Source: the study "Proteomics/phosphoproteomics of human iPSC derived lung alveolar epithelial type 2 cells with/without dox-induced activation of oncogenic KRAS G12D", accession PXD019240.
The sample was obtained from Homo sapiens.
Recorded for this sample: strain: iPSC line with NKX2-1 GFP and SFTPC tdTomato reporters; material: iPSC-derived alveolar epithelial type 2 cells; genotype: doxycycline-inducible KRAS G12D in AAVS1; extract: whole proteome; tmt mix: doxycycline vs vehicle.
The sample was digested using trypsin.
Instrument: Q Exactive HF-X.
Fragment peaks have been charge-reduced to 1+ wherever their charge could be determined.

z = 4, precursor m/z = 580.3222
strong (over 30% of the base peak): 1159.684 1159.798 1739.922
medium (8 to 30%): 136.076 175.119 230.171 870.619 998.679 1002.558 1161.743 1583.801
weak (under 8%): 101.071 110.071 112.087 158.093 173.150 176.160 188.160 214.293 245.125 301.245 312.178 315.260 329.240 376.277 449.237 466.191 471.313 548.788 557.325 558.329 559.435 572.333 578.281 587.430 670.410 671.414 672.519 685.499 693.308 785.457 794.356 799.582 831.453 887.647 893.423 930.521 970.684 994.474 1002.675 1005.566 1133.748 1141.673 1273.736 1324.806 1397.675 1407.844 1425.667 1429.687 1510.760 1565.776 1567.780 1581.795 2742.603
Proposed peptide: (+229.16)-K(+229.16)VLAQYYTVTDEHHR (99%)
Theoretical neutral mass: 2317.2585 Da | Error: +0.5 ppm | Explained intensity: 35% | Cleavages seen: 13 of 14 | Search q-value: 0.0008 | Source protein: Cell growth-regulating nucleolar protein (LYAR, Q9NX58) | Location: 335-349 | Residues whose order the peaks leave open: V2-L3
Peak labels:
* 175.119 = y1+
* 312.178 = y2+
* 449.237 = y3+
* 578.281 = y4+
* 693.308 = y5+
* 794.356 = y6+
* 893.423 = y7+
* 994.474 = y8+
* 587.430 = b1+
* 799.582 = b3+
* 870.619 = b4+
* 998.679 = b5+
* 1161.743 = b6+
* 1324.806 = b7+
* 158.093 = y1-NH3+
* 1407.844 = b8-H2O+
* 559.435 = a1+
* 970.684 = a5+
* 1133.748 = a6+
* 101.071 = imm Q
* 110.071 = imm H
* 112.087 = imm R-NH3
* 136.076 = imm Y
* 230.171 = tag ion